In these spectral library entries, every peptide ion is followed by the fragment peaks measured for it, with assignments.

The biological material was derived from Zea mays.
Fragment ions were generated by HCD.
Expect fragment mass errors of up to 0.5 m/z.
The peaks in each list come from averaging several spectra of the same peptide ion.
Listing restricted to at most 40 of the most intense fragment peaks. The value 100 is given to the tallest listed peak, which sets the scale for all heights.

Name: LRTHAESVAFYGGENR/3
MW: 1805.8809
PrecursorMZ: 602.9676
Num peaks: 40
129.32 31
135.94 40 b2++
147.10 24
205.15 19
237.17 29
240.34 18
267.13 20
289.20 23 y2+
304.22 22
354.83 43 b6++
389.17 48
389.83 37
398.39 100 b7++
424.92 26
433.99 43
438.99 50
447.63 21 b8++
475.28 23 y4+
483.46 63 b9++
508.36 30 b4+
511.37 19
532.34 100 y5+
533.32 19 y5+ 13C
553.57 21
557.15 21 b10++
571.46 32
585.54 18
594.53 37
695.41 67 y6+
696.36 33 y6+ 13C
777.50 18 b7-H2O+
795.53 19 b7+
842.45 51 y7+
843.53 38
902.54 24
913.53 48 y8+
914.49 25 y8+ 13C
965.68 36 b9+
969.63 27
1059.60 19
Reliability: 0.99

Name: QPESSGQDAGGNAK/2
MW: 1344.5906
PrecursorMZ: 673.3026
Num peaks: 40
115.20 16
129.12 40 y1-H2O+
130.12 17
147.14 38 y1+
157.01 19
171.05 23
181.01 32
199.03 22
209.01 62 b2-NH3+
210.05 20
218.12 17 y2+
315.13 17 y3-NH3+
338.18 56 b3-NH3+
389.17 23 y4+
406.96 18
442.37 16
446.14 57 y5+
447.02 16 y5+ 13C
467.12 17
476.08 18
478.24 16
487.01 18
494.14 22
506.14 20
517.17 53 y6+
517.98 16 y6+ 13C
529.29 17 b5+
612.95 23
632.20 64 y7+
633.23 22 y7+ 13C
655.29 17
656.20 16
664.35 52 p-H2O++
665.17 54 p-NH3++
817.38 100 y9+
818.35 25 y9+ 13C
904.33 38 y10+
905.37 27 y10+ 13C
991.44 25 y11+
992.42 19 y11+ 13C
Reliability: 0.99

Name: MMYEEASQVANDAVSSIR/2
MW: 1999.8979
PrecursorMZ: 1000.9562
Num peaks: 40
129.37 54
135.96 48 imm. Y
159.14 18
175.14 44 y1+
187.16 31
235.18 20 a2+
240.21 23
262.21 19
263.13 26 b2+
293.18 24
422.34 30
424.27 19
426.27 19 b3+
458.31 18
462.34 41 y4+
463.30 21
472.30 20
527.30 18 a4+
592.39 19
627.46 23
632.38 27 y6+
832.49 24
853.64 23
861.39 35 y8+
862.41 27
880.87 19
881.52 18
932.62 100 y9+
933.65 42 y9+ 13C
970.58 20 b8+
1031.61 61 y10+
1032.64 41 y10+ 13C
1069.81 24
1159.78 28 y11+
1246.79 61 y12+
1247.80 40 y12+ 13C
1262.58 28
1317.79 32 y13+
1318.76 22 y13+ 13C
1446.93 28 y14+
Reliability: 0.99

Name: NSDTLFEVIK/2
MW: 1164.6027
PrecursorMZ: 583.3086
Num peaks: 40
129.48 32
130.22 11 y1-NH3+
147.13 38 y1+
157.08 37
174.12 59 a2+
184.09 12 b2-H2O+
185.09 23 b2-NH3+
187.20 9
202.11 52 b2+
260.20 33 y2+
261.24 9
277.13 29
299.16 10 b3-H2O+
300.11 9
317.12 12 b3+
359.31 29 y3+
376.23 31
390.26 15 a4+
400.32 12 b4-H2O+
401.20 17 b4-NH3+
418.25 10 b4+
488.38 30 y4+
489.31 17
491.32 12
551.97 13
574.50 12 p-H2O++
590.42 9
606.33 13
635.49 100 y5+
636.48 20 y5+ 13C
705.44 12
748.54 57 y6+
749.58 13 y6+ 13C
849.62 60 y7+
850.56 17 y7+ 13C
964.62 70 y8+
965.63 18 y8+ 13C
1051.59 21 y9+
1061.60 40
1062.64 13
Reliability: 0.99

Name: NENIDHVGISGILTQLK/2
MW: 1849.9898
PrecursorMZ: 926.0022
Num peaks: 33
159.02 23
215.14 21
244.06 63 b2+
283.10 13
301.11 20
341.08 20 b3-NH3+
371.20 30 y3-NH3+
426.15 36
472.23 20 y4-NH3+
536.28 23
602.34 30 y5+
681.52 15
706.29 17 b6-NH3+
719.41 10
723.32 63 b6+
732.37 23 b14++
859.48 44 y8+
874.52 21
879.36 23 b8+
938.42 21
972.55 13 y9+
993.46 19
1029.58 100 y10+
1030.54 39 y10+ 13C
1056.62 22
1137.47 16
1145.53 17
1249.50 42 b12+
1265.65 22 y12+
1292.66 12
1362.68 20 b13+
1445.72 11 b14-H2O+
1464.69 17
Reliability: 0.99